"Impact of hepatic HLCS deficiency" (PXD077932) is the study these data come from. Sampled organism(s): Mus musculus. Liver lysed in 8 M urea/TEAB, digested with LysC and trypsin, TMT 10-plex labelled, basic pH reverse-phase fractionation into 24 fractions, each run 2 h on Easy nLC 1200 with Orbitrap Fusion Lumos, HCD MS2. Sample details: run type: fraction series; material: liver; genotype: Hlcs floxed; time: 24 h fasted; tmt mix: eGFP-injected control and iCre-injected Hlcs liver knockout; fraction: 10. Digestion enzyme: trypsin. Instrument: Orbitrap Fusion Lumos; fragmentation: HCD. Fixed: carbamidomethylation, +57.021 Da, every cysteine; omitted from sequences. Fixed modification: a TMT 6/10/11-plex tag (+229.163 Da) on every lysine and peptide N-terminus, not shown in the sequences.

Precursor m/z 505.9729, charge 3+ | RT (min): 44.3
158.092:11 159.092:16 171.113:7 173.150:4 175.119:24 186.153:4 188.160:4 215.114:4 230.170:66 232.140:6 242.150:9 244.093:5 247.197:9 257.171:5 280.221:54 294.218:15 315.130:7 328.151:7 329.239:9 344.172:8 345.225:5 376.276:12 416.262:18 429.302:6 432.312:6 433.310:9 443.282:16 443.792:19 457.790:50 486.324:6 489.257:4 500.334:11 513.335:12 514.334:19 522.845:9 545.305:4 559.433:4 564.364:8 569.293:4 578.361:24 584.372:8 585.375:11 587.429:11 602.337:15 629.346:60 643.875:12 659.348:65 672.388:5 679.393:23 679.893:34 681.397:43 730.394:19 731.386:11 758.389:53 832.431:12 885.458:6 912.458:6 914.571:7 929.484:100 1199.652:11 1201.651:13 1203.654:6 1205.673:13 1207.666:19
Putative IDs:
- KPTEIQWR - confident, 99%
Modifications: only the fixed ones
Elemental formula: C64[13C]8H116N16[15N]2O17
Precursor mass error: -0.4 ppm
Cleavages seen: 7 of 7
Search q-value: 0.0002
Taxon: Mus musculus
Stretches of unproven order: none
Fragment ions: y1-NH3 (158.092), Imm-W (159.092), y1 (175.119), whole tag (230.170), b1^2 (294.218), internal PTE (328.151), y2-NH3 (344.172), b4^2 (457.790), y3 (489.257), b5^2 (514.334), a1 (559.433), internal PTEIQ (569.293), b6^2 (578.361), b1 (587.429), y4 (602.337), y5 (731.386), y6 (832.431), y7-NH3 (912.458), b4 (914.571), y7 (929.484)
Probably mixed in: VNADEVGGEALGR (3+), giving y2 (232.140), y3 (345.225), y4 (416.262), b2 (443.282), y5 (545.305), b4 (629.346), y7 (659.348), b5 (758.389)